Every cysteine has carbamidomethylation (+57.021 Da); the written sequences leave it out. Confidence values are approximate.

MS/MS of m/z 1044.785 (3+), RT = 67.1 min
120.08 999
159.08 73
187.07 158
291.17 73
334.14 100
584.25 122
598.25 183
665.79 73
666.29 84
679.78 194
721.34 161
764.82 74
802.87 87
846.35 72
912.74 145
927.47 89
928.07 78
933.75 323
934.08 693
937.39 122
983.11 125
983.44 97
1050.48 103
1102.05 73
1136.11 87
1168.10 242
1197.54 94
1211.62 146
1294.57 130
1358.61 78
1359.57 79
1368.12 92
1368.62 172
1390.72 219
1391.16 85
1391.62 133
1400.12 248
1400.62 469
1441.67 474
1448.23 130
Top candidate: DAFPNGGM(+15.99)HN(+0.98)LYGHYPFFLCLEDESGK [likely, 65%] / DAFPN(+0.98)GGM(+15.99)HNLYGHYPFFLCLEDESGK [unlikely, 15%]
The peaks do not settle the modification site.
Observed mass: 3131.333 Da
Interpreted peaks for the leading candidate: 120.08: imm(F), 159.08: a2, 187.07: b2, 291.17: y3, 334.14: b3, 721.34: y12++, 764.82: b14++, 802.87: y13++, 846.35: b15++, 933.75: y24+++, 934.08: y24+++ isotope, 937.39: y8, 1050.48: y9, 1197.54: y10, 1294.57: y22++, 1368.12: y24-CH4SO++, 1368.62: y24-CH4SO++ isotope, 1400.12: y24++, 1400.62: y24++ isotope, 1441.67: y12

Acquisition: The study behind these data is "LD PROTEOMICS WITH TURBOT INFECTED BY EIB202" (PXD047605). Sample from Scophthalmus maximus. Recorded for this sample: material: liver lipid droplets; time: 48 hours post-injection; treatment: PBS injection (control). Proteins were proteolysed with trypsin. Mass spectrometer Q Exactive HF, fragmentation HCD.